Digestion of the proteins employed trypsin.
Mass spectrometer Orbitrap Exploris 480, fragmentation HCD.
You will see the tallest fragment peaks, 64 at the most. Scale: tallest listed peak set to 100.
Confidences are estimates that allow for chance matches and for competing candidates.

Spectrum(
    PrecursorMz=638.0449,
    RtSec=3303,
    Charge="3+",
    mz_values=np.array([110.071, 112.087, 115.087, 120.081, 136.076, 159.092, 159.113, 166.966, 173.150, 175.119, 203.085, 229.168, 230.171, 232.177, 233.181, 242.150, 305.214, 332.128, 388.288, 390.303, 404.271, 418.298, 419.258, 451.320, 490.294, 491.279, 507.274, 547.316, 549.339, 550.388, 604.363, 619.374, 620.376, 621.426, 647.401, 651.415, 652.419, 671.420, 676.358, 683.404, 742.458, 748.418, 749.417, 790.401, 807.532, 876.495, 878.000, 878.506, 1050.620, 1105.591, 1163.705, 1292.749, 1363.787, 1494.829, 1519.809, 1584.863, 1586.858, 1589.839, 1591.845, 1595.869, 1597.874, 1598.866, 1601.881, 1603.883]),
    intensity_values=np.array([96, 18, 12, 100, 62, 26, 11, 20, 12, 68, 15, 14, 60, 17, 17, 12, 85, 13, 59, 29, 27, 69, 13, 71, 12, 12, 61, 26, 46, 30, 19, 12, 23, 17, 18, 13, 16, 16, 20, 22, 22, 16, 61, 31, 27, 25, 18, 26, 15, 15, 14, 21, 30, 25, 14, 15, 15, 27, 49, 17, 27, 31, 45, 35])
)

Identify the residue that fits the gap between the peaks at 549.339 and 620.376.
The residue matching the gap of 71.037 is alanine (A), residue mass 71.037.

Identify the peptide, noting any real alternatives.
(+304.21)-LMAEIQDLK(+304.21)SR
Reliability: 99%
Other possibilities: nothing close

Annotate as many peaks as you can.
cleaved tag: 305.214
b1: 418.298
y1: 175.119
b4: 749.417
b2: 549.339
y9: 1363.787
a1: 390.303
y4^2+: 404.271
y4: 807.532
y10: 1494.829
b3: 620.376
y8: 1292.749
imm(R-NH3): 112.087
y6: 1050.620
b7: 1105.591
y7: 1163.705
int(MAE): 332.128

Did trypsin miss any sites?
1; cleavage was missed after K9.

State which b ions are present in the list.
b1, b2, b3, b4 and b7.

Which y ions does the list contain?
y1, y4, y6, y7, y8, y9 and y10.

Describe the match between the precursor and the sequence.
The mass error is +1.0 ppm, as the calculated m/z is 638.0442.